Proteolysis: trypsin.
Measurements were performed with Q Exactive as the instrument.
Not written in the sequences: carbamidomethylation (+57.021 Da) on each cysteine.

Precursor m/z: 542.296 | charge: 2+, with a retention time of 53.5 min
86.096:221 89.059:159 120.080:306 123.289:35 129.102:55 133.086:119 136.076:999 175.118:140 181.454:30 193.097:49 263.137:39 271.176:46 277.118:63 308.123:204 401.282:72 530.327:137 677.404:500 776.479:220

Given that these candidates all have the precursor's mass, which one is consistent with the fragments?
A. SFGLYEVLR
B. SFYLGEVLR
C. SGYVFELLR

C (SGYVFELLR). Matching b and y ions: 1 for A, 1 for B and 6 for C.

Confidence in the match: 99%
Identified fragments:
| m/z | ion |
|---|---|
| 136.076 | immonium Y |
| 677.404 | y5 |
| 120.080 | immonium F |
| 86.096 | immonium L/I |
| 776.479 | y6 |
| 308.123 | b3 |
| 175.118 | y1 |
| 530.327 | y4 |
| 401.282 | y3 |
| 277.118 | FE internal |
| 271.176 | y2-NH3 |
| 263.137 | YV internal |